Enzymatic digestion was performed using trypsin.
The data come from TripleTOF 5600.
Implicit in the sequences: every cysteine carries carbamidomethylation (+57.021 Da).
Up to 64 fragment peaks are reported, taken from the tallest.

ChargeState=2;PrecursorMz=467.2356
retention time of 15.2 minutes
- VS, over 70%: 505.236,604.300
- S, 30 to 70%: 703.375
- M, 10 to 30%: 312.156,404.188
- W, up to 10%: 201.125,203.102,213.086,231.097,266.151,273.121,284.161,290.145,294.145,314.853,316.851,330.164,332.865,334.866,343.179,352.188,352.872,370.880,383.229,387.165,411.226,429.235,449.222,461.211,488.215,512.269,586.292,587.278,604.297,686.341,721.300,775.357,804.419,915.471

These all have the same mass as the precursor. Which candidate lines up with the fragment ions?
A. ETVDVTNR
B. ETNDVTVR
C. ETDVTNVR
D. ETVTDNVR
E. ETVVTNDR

E

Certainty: firm
Peak annotations: 505.236 is y4, 604.300 is y5, 703.375 is y6, 404.188 is y3, 312.156 is b3-H2O, 294.145 is y5-NH3(2+), 213.086 is b2-H2O, 411.226 is b4-H2O, 231.097 is b2, 203.102 is a2, 330.164 is b3, 488.215 is y4-NH3, 512.269 is b5-H2O, 804.419 is y7, 387.165 is y3-NH3, 586.292 is y5-H2O, 290.145 is y2, 587.278 is y5-NH3, 201.125 is TV internal, 352.188 is y6(2+), 686.341 is y6-NH3, 273.121 is y2-NH3, 429.235 is b4, 343.179 is y6-H2O(2+)